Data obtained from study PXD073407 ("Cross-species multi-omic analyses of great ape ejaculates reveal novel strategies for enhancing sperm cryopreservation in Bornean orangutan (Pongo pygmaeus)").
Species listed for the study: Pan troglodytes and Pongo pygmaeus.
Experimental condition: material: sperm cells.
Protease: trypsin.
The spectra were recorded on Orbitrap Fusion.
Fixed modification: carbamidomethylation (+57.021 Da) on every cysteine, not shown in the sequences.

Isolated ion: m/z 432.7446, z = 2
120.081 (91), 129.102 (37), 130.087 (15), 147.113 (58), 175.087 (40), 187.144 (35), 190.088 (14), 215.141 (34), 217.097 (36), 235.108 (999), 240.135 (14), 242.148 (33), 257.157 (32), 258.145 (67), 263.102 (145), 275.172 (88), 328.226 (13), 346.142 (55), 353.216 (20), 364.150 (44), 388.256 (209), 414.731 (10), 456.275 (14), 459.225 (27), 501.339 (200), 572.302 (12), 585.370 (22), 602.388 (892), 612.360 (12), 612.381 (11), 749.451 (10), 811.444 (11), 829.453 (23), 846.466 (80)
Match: DFTILQK (high, 99%)
PTMs: none | Calculated monoisotopic mass: 863.4753 Da | Precursor error: -0.7 ppm | Intensity explained: 88% | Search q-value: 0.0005 | Precursor neutral mass: 863.475 Da | Order taken from the database: none
Fragment ions: imm(F) = 120.081, y1-H2O = 129.102, y1-NH3 = 130.087, y1 = 147.113, a2 = 235.108, internal LQ = 242.148, y2-NH3 = 258.145, b2 = 263.102, y2 = 275.172, internal TIL = 328.226, b3-H2O = 346.142, b3 = 364.150, y3 = 388.256, b4-H2O = 459.225, y4 = 501.339, b5-H2O = 572.302, y5 = 602.388, y6 = 749.451